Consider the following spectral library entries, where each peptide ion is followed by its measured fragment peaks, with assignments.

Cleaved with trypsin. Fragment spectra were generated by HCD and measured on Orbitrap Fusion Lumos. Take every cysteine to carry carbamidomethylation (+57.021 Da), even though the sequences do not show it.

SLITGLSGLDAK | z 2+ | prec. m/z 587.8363
(109.006,3)
(109.902,3)
(110.071,5)
(114.887,4)
(118.610,3)
(120.001,4)
(120.080,14)
(128.330,4)
(129.102,10) y1-H2O
(130.086,6) y1-NH3
(134.420,3)
(134.697,4)
(135.864,4)
(136.075,8)
(147.112,9) y1
(149.556,4)
(157.133,18)
(173.128,60) a2
(175.118,9)
(175.584,5)
(178.261,74)
(178.271,37)
(185.128,13)
(185.164,25)
(186.087,10)
(186.594,5)
(187.107,5)
(187.144,7)
(193.097,6)
(197.130,5)
(199.180,9)
(201.123,42) b2
(213.160,12)
(215.139,11)
(218.149,7) y2
(242.149,6)
(259.176,5)
(270.181,5)
(288.202,6)
(314.207,11) b3
(370.208,6)
(415.254,8) b4
(417.246,6)
(454.267,8) b5-H2O
(503.282,12) y5
(546.286,17)
(590.314,23) y6
(615.269,7)
(615.771,8)
(656.371,7)
(659.372,30)
(663.796,13)
(664.297,54)
(703.396,13) y7
(760.418,56) y8
(806.441,45)
(861.465,100) y9
(927.527,7)
(974.548,34) y10
(985.412,8)
(991.519,55)
(1062.556,23)
ID confidence: confident, 99%